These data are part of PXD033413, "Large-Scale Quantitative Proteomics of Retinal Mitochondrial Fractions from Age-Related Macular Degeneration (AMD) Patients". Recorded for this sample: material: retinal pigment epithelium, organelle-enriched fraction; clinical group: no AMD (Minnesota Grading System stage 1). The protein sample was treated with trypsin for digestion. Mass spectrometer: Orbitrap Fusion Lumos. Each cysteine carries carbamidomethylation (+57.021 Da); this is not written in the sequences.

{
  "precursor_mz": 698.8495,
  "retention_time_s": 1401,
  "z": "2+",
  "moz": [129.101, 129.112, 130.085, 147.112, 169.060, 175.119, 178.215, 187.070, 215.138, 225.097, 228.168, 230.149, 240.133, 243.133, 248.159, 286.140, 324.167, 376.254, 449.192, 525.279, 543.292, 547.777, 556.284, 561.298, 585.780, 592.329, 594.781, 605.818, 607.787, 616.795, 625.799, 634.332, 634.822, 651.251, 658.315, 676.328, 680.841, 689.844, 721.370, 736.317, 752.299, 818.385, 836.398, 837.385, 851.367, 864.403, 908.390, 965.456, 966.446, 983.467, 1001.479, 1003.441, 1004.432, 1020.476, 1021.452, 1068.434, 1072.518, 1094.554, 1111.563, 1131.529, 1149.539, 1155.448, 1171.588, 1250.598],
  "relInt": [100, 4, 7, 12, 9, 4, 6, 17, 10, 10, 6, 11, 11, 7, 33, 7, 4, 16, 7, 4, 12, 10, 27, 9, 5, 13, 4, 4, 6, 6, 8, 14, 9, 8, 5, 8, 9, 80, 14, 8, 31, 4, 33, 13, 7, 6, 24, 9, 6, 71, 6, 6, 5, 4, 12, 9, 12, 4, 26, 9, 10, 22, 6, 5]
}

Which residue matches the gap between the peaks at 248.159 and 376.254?
The separation is 128.095, consistent with lysine (K) at residue mass 128.095.

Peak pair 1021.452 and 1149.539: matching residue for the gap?
That is a gap of 128.087, so it matches lysine (K) (residue mass 128.095).

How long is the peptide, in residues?
Its length is 12 residues.

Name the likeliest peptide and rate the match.
EGVKFDESEKTK
Match confidence: near certain, 99%

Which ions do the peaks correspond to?
m/z 129.101: y1-H2O
m/z 689.844: p-H2O²⁺
m/z 983.467: y8
m/z 248.159: y2
m/z 836.398: y7
m/z 556.284: y9²⁺
m/z 1111.563: y9
m/z 187.070: b2
m/z 376.254: y3
m/z 721.370: y6
m/z 634.332: y11²⁺
m/z 592.329: y5
m/z 1021.452: b9
m/z 543.292: b5-H2O
m/z 147.112: y1
m/z 230.149: y2-H2O
m/z 1149.539: b10
m/z 547.777: y9-NH3²⁺
m/z 169.060: b2-H2O
m/z 1131.529: b10-H2O
m/z 965.456: y8-H2O
m/z 561.298: b5
m/z 625.799: b11²⁺
m/z 676.328: b6
m/z 130.085: y1-NH3
m/z 286.140: b3
m/z 616.795: b11-H2O²⁺
m/z 228.168: internal VK
m/z 1003.441: b9-H2O
m/z 966.446: y8-NH3
m/z 658.315: b6-H2O
m/z 1250.598: b11
m/z 1004.432: b9-NH3
m/z 605.818: y10²⁺
m/z 818.385: y7-H2O